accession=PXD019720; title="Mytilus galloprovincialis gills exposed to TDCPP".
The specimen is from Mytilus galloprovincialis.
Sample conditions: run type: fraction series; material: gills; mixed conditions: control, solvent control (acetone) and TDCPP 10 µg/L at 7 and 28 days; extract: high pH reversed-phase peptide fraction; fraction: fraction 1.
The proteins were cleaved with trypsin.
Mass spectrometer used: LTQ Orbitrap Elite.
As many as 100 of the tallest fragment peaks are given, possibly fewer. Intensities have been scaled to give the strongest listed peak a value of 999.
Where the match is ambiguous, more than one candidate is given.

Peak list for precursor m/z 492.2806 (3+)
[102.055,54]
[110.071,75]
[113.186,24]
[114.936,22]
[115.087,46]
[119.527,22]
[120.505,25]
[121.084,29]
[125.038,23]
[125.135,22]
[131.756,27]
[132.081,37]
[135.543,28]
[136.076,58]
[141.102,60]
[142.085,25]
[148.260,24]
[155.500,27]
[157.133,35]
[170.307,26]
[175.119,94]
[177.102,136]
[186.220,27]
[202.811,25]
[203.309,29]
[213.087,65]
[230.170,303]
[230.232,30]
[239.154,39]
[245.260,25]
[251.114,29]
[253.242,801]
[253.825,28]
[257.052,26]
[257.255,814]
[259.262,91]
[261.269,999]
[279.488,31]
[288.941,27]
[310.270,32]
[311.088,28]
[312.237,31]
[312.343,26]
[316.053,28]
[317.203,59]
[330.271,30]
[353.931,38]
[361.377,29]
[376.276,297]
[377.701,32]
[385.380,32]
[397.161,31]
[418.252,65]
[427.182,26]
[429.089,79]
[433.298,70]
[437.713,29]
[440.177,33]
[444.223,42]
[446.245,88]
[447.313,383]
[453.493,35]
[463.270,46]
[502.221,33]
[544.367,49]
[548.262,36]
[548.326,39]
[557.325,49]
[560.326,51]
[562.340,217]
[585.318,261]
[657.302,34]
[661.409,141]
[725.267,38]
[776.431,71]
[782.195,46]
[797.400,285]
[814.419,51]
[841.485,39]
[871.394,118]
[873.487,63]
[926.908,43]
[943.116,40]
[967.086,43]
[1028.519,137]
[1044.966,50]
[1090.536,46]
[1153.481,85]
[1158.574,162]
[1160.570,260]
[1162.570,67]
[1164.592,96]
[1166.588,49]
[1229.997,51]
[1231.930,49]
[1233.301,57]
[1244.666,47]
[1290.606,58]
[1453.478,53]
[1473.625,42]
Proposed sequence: [TMT6plex]-SERPDVDAK[TMT6plex] 0.99
Elemental formula: C57[13C]8H109N15[15N]2O21
Calculated mass: 1473.8193 Da
Precursor mass error: +0.5 ppm
Bonds covered: 8 of 8
Organism: Mytilus galloprovincialis
Neutral mass: 1473.820 Da
Stretches of unproven order: none
Annotated peaks:
* 102.055 = imm E
* 230.170 = tag ion
* 317.203 = b1+
* 376.276 = y1+
* 418.252 = a2+
* 427.182 = internal-PDVD
* 446.245 = b2+
* 447.313 = y2+
* 562.340 = y3+
* 585.318 = b3-NH3+
* 661.409 = y4+
* 776.431 = y5+
* 797.400 = b5-NH3+
* 814.419 = b5+
* 873.487 = y6+
* 1028.519 = b7+